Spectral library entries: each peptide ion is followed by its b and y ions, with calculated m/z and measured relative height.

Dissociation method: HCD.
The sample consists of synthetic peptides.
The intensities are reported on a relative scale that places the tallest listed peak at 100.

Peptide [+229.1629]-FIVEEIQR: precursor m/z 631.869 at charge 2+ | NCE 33
175.119 <76> [y1];
303.178 <7> [y2];
377.239 <59> [b1];
416.262 <54> [y3];
490.323 <46> [b2];
545.304 <41> [y4];
589.391 <36> [b3];
674.347 <19> [y5];
718.434 <53> [b4];
773.415 <36> [y6];
847.476 <100> [b5];
886.499 <49> [y7];
960.560 <35> [b6];
1088.619 <20> [b7]

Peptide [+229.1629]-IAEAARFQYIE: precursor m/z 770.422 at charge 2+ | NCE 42
148.060 <7> [y1];
261.145 <12> [y2];
343.254 <56> [b1];
414.291 <32> [b2];
421.258 <23> [b6++];
424.208 <3> [y3];
494.793 <5> [b7++];
499.259 <8> [y8++];
543.334 <81> [b3];
552.266 <4> [y4];
558.822 <23> [b8++];
614.371 <100> [b4];
640.353 <15> [b9++];
685.408 <56> [b5];
696.896 <4> [b10++];
855.436 <7> [y6];
926.473 <8> [y7];
988.578 <11> [b7];
997.510 <53> [y8];
1116.636 <5> [b8];
1126.553 <16> [y9];
1197.590 <75> [y10]

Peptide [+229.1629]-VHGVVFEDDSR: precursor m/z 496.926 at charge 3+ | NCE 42
175.119 <13> [y1];
233.652 <100> [b2++];
262.151 <99> [y2];
311.697 <12> [b4++];
329.239 <38> [b1];
361.232 <2> [b5++];
377.178 <18> [y3];
466.298 <21> [b2];
492.205 <12> [y4];
523.319 <68> [b3];
621.247 <15> [y5];
622.387 <19> [b4];
721.456 <3> [b5];
768.316 <22> [y6];
867.384 <8> [y7]

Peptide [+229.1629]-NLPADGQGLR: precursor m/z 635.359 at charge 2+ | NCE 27
175.119 <18> [y1];
288.203 <1> [y2];
344.213 <23> [b1];
345.224 <3> [y3];
457.297 <39> [b2];
463.756 <1> [y9++];
530.305 <100> [y5];
625.387 <4> [b4];
645.331 <1> [y6];
740.414 <59> [b5];
813.421 <26> [y8];
925.494 <2> [b7];
926.505 <7> [y9];
982.516 <3> [b8];
1095.600 <4> [b9]

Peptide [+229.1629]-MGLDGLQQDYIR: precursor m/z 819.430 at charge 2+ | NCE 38
175.119 <60> [y1];
288.203 <10> [y2];
361.211 <31> [b1];
418.232 <30> [b2];
451.266 <100> [y3];
531.316 <19> [b3];
566.293 <10> [y4];
646.343 <68> [b4];
694.352 <5> [y5];
703.365 <39> [b5];
816.449 <31> [b6];
822.410 <4> [y6];
935.495 <2> [y7];
944.507 <18> [b7];
992.516 <79> [y8];
1072.566 <5> [b8];
1107.543 <10> [y9];
1187.593 <27> [b9];
1220.627 <3> [y10];
1277.648 <20> [y11];
1350.656 <4> [b10]

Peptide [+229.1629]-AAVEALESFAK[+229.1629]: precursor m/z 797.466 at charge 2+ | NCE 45
301.207 <80> [b1];
372.244 <100> [b2];
376.276 <35> [y1];
447.313 <23> [y2];
471.313 <45> [b3];
594.381 <9> [y3];
600.355 <74> [b4];
671.393 <48> [b5];
681.413 <15> [y4];
784.477 <17> [b6];
810.456 <6> [y5];
913.519 <10> [b7];
923.540 <4> [y6];
994.577 <2> [y7];
1000.551 <3> [b8];
1123.620 <2> [y8]

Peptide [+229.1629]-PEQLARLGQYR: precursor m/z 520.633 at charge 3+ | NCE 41
175.119 <99> [y1];
338.182 <12> [y2];
432.246 <6> [y7++];
456.266 <72> [b2];
462.777 <20> [b6++];
466.241 <7> [y3];
488.788 <9> [y8++];
519.319 <4> [b7++];
523.262 <64> [y4];
547.830 <14> [b8++];
552.817 <37> [y9++];
584.324 <100> [b3];
611.859 <36> [b9++];
617.339 <10> [y10++];
636.346 <65> [y5];
697.408 <35> [b4];
768.445 <18> [b5];
863.485 <4> [y7]

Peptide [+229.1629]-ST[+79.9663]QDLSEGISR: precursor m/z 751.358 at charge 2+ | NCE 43
175.119 <92> [y1];
262.151 <23> [y2];
317.202 <43> [b1];
375.235 <7> [y3];
432.257 <96> [y4];
498.216 <3> [b2];
561.299 <12> [y5];
648.331 <18> [y6];
741.302 <14> [b4];
761.415 <100> [y7];
876.442 <12> [y8];
1004.501 <17> [y9]